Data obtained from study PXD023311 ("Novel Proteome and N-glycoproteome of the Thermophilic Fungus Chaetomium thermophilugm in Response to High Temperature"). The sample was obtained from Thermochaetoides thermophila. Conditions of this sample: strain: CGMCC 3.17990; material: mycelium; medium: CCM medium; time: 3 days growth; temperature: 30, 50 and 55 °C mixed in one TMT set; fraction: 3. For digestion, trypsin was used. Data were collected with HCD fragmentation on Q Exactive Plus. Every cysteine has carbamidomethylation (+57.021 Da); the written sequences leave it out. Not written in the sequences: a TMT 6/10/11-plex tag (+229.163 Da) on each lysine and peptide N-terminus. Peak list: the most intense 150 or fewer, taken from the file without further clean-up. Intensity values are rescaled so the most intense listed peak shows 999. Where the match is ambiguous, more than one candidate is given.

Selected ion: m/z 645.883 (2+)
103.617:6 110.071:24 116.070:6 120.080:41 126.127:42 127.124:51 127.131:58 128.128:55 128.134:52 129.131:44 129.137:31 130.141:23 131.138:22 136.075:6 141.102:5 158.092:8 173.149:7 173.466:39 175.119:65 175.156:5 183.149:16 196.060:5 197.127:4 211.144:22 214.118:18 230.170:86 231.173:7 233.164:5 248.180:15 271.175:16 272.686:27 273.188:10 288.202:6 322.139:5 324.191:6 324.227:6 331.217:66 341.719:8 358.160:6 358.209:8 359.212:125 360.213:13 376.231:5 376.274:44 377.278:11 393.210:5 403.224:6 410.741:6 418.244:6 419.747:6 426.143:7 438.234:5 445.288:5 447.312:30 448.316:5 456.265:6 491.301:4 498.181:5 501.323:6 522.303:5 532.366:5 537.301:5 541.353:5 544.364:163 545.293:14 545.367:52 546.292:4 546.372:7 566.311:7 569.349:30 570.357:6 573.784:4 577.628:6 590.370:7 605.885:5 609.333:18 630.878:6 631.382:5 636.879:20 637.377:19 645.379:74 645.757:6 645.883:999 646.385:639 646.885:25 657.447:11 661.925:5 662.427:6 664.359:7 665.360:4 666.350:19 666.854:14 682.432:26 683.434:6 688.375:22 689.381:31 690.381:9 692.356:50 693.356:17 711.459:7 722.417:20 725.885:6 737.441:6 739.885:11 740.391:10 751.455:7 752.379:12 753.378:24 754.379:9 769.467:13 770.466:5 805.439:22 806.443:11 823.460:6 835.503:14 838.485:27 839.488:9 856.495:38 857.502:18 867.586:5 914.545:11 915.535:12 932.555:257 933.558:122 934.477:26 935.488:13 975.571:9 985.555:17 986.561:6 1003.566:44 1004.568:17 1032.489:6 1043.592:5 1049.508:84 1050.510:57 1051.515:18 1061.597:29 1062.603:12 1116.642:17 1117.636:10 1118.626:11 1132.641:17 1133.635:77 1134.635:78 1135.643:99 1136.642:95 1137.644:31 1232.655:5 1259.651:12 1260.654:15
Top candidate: EPILSSFIR
Est. probability: 99%
PTMs: only the fixed ones; Formula: C57[13C]4H100N13[15N]O16; Theoretical neutral mass: 1289.7546 Da; Cleavages seen: 8 of 8
Matched peaks:
645.88 precursor++
646.39 precursor++ isotope
932.56 y8
359.21 b1
933.56 y8 isotope
230.17 cleaved tag
331.22 a1
175.12 y1
127.13 tag reporter
128.13 tag reporter
128.13 tag reporter
127.12 tag reporter
129.13 tag reporter
1003.57 b7
126.13 tag reporter
120.08 imm. F
856.50 b6
129.14 tag reporter
569.35 b3
838.49 b6-H2O
682.43 b4
646.89 precursor++ 2nd isotope
130.14 tag reporter
131.14 tag reporter
636.88 precursor-H2O++
722.42 y6
637.38 precursor-H2O++ isotope
857.50 b6 isotope
609.33 y5
1004.57 b7 isotope
1116.64 b8
985.56 b7-H2O
271.18 y2-NH3
835.50 y7
769.47 b5
360.21 b1 isotope
915.54 y8-NH3
914.55 y8-H2O
1117.64 b8 isotope
839.49 b6-H2O isotope
975.57 a7
158.09 y1-NH3
751.46 b5-H2O
231.17 cleaved tag isotope
456.27 b2
288.20 y2
570.36 b3 isotope
418.24 y3-NH3
324.23 int. PIL
986.56 b7-H2O isotope
683.43 b4 isotope
541.35 a3
522.30 y4
322.14 int. SSF
770.47 b5 isotope